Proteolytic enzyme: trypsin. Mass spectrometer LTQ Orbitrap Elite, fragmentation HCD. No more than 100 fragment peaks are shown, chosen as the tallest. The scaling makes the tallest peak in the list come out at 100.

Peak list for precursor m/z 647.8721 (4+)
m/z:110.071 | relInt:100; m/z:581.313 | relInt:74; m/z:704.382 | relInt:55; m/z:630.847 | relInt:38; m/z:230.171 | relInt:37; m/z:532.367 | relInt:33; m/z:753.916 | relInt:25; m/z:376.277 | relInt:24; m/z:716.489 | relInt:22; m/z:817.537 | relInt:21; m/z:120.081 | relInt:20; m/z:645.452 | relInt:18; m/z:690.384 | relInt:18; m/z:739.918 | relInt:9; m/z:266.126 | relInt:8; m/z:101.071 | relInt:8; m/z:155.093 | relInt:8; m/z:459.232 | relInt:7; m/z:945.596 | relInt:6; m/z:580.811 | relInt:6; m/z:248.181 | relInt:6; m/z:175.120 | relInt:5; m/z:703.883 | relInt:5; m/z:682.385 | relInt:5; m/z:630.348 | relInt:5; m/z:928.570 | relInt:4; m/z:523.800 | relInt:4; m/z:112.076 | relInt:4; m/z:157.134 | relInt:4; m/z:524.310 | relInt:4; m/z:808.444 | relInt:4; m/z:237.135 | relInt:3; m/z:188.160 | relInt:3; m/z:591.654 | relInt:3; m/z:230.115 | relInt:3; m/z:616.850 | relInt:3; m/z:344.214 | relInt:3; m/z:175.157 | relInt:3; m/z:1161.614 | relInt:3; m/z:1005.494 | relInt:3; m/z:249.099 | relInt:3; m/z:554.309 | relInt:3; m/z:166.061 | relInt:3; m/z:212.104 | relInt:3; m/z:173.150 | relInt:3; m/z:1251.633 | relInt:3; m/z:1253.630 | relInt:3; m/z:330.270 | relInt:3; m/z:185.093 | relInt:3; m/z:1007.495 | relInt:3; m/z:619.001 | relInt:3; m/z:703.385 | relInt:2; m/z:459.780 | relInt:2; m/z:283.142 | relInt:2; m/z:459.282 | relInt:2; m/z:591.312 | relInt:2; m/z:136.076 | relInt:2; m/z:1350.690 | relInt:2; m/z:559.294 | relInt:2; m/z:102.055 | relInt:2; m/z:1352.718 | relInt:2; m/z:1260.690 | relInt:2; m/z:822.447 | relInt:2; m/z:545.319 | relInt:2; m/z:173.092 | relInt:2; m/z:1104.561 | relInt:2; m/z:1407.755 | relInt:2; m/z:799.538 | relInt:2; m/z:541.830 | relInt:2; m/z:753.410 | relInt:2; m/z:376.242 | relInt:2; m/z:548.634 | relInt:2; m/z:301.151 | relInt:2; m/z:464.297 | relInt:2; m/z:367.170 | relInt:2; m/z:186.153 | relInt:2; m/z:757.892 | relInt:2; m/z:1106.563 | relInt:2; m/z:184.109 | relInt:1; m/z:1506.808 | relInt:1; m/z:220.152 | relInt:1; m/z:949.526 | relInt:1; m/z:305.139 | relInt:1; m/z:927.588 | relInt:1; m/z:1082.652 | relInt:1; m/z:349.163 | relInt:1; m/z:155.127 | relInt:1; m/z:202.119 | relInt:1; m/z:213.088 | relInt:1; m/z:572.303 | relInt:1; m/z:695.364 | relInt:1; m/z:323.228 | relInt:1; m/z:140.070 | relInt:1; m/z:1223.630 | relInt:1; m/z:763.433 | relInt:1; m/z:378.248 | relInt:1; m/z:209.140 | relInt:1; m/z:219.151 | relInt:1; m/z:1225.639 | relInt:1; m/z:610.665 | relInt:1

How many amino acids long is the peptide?
Residues: 16.

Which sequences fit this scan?
1. [+229.1629]-NDTK[+229.1629]EDVFVHQTAIK[+229.1629]R, strong, 90%

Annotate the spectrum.
175.120 = y1, 645.452 = y3, 716.489 = y4, 817.537 = y5, 945.596 = y6, 1082.652 = y7, 541.830 = y7^2, 344.214 = b1, 459.232 = b2, 459.282 = b4^2, 523.800 = b5^2, 1161.614 = b6, 581.313 = b6^2, 1260.690 = b7, 630.847 = b7^2, 1407.755 = b8, 704.382 = b8^2, 1506.808 = b9, 753.916 = b9^2, 822.447 = b10^2, 548.634 = b10^3, 591.312 = b11^3, 799.538 = y5-H2O, 927.588 = y6-H2O, 928.570 = y6-NH3, 464.297 = y6-H2O^2, 763.433 = y11-NH3^2, 572.303 = b6-H2O^2, 695.364 = b8-H2O^2, 173.092 = int. TA, 202.119 = int. QT-CO, 209.140 = int. VH-CO, 212.104 = int. QT-H2O, 230.115 = int. QT, 237.135 = int. VH, 266.126 = int. HQ, 283.142 = int. QTA-H2O, 301.151 = int. QTA, 703.385 = int. DTK[+229.1629]E, 101.071 = Imm-Q, 102.055 = Imm-E, 110.071 = Imm-H, 120.081 = Imm-F, 230.171 = whole tag, 459.780 = b4^2 13C

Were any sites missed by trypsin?
Missed sites: 2, after K4 and K15.

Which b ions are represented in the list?
b1, b2, b4, b5, b6, b7, b8, b9, b10 and b11.